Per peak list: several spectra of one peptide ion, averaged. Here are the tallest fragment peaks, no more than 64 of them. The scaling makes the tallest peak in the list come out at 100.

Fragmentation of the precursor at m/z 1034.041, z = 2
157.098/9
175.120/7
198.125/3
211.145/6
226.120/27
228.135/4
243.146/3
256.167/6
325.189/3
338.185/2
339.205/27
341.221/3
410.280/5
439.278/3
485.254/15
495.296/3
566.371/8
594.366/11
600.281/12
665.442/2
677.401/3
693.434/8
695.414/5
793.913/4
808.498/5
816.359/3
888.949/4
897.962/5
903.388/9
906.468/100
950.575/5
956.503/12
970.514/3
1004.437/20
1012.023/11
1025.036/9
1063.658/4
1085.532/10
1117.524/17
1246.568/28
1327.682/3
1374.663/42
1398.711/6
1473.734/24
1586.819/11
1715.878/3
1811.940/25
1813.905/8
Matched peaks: 157.098 is b2, 175.120 is y1, 198.125 is int PQ-CO, 226.120 is int PQ, 256.167 is b3, 325.189 is int VPQ, 338.185 is y2, 339.205 is int PQL, 341.221 is int QLV, 485.254 is y3, 566.371 is a6, 594.366 is b6, 600.281 is y4, 665.442 is a7, 693.434 is b7, 695.414 is int PQLVKE, 793.913 is y13²⁺, 816.359 is y6, 897.962 is y15-NH3²⁺, 903.388 is y7, 906.468 is y15²⁺, 950.575 is b9, 1004.437 is y8, 1025.036 is prec-H2O²⁺, 1063.658 is b10, 1117.524 is y9, 1246.568 is y10, 1374.663 is y11, 1473.734 is y12, 1586.819 is y13, 1811.940 is y15
Putative peptide: GVVPQLVKEITSTDDFYR
Assignment confidence: 99%
Mods: none
Monoisotopic mass: 2066.0684 Da
Intensity explained: 83%
Backbone bonds with an ion: 14 of 17
Source protein: Pyruvate kinase I (pykF, P0AD61)
Species: Escherichia coli
Residues the ladder does not order: G1-V2, P4-Q5, T13-D14

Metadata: Species sampled: Escherichia coli. The fragments were produced by HCD.